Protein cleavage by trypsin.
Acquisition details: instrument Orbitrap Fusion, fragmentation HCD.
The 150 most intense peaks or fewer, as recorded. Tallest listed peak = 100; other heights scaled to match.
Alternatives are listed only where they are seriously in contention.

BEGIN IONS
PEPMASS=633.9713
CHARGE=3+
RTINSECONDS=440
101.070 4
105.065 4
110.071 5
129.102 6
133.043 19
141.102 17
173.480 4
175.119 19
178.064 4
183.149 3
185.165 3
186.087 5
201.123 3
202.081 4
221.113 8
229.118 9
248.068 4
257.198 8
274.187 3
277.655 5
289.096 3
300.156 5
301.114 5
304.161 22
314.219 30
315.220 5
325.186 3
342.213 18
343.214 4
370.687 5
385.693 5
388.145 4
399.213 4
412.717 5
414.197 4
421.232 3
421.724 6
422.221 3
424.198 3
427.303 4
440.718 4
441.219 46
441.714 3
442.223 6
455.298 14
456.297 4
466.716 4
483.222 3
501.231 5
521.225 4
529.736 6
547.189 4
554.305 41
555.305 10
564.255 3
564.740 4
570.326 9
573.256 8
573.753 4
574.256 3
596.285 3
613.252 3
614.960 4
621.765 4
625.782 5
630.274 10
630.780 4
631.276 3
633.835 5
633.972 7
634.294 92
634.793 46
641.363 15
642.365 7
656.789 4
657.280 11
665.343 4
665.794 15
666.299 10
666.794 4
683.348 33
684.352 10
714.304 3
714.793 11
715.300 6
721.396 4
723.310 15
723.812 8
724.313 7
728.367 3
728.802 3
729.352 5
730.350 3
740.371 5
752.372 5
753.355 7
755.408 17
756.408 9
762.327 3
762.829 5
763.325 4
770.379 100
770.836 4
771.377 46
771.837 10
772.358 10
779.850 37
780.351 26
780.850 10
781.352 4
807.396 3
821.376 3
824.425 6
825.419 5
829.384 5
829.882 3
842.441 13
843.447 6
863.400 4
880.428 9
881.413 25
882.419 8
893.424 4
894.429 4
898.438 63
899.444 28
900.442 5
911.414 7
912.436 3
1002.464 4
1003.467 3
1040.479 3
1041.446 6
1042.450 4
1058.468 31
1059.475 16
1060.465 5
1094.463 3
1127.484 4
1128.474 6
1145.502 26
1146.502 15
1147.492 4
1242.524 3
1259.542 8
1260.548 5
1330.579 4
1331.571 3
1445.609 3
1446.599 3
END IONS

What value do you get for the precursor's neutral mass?
(m/z − 1.00728) × 3 = 1898.892 Da.

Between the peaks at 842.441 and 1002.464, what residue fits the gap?
It works out to 160.023, which fits cysteine (C) with carbamidomethylation (residue mass 160.031).

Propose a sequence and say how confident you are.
{"K(gg)VLDANSC(cam)QSELHER": "near certain"}

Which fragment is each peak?
175.119 is y1, 304.161 is y2, 441.219 is y3, 221.113 is y3 2+, 554.305 is y4, 277.655 is y4 2+, 683.348 is y5, 770.379 is y6, 385.693 is y6 2+, 898.438 is y7, 1058.468 is y8, 529.736 is y8 2+, 1145.502 is y9, 573.256 is y9 2+, 1259.542 is y10, 630.274 is y10 2+, 1330.579 is y11, 665.794 is y11 2+, 1445.609 is y12, 723.310 is y12 2+, 779.850 is y13 2+, 829.384 is y14 2+, 342.213 is b2, 455.298 is b3, 570.326 is b4, 641.363 is b5, 755.408 is b6, 842.441 is b7, 421.724 is b7 2+, 1002.464 is b8, 863.400 is b14 2+, 424.198 is y3-NH3, 665.343 is y5-H2O, 752.372 is y6-H2O, 753.355 is y6-NH3, 880.428 is y7-H2O, 881.413 is y7-NH3, 440.718 is y7-H2O 2+, 1041.446 is y8-NH3, 521.225 is y8-NH3 2+, 1127.484 is y9-H2O, 1128.474 is y9-NH3, 564.255 is y9-H2O 2+, 564.740 is y9-NH3 2+, 1242.524 is y10-NH3, 621.765 is y10-NH3 2+, 656.789 is y11-H2O 2+, 657.280 is y11-NH3 2+, 714.304 is y12-H2O 2+, 714.793 is y12-NH3 2+, 325.186 is b2-NH3, 824.425 is b7-H2O, 412.717 is b7-H2O 2+, 314.219 is a2, 427.303 is a3, 633.972 is parent 3+, 186.087 is internal AN, 201.123 is internal LD-CO, 202.081 is internal NS, 229.118 is internal LD, 248.068 is internal SC(cam), 289.096 is internal C(cam)Q, 300.156 is internal LDA, 301.114 is internal DAN, 388.145 is internal DANS, 414.197 is internal LDAN, 101.070 is immonium Q, 110.071 is immonium H, 133.043 is immonium C(cam), 315.220 is a2 iso1, 343.214 is b2 iso1, 442.223 is y3 iso1, 456.297 is b3 iso1, 555.305 is y4 iso1, 573.753 is y9 2+ iso1, 574.256 is y9 2+ iso2, 630.780 is y10 2+ iso1, 642.365 is b5 iso1, 666.299 is y11 2+ iso1, 684.352 is y5 iso1, 715.300 is y12-NH3 2+ iso1, 723.812 is y12 2+ iso1, 724.313 is y12 2+ iso2, 756.408 is b6 iso1, 771.377 is y6 iso1, 780.351 is y13 2+ iso1, 780.850 is y13 2+ iso2, 781.352 is y13 2+ iso3, 829.882 is y14 2+ iso1, 843.447 is b7 iso1, 882.419 is y7-NH3 iso1, 899.444 is y7 iso1, 900.442 is y7 iso2, 1003.467 is b8 iso1, 1042.450 is y8-NH3 iso1, 1059.475 is y8 iso1, 1146.502 is y9 iso1, 1260.548 is y10 iso1

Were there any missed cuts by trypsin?
There are none.

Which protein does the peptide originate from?
Serine/threonine-protein kinase MARK2 (Mark2, Q05512), residues 704 to 718.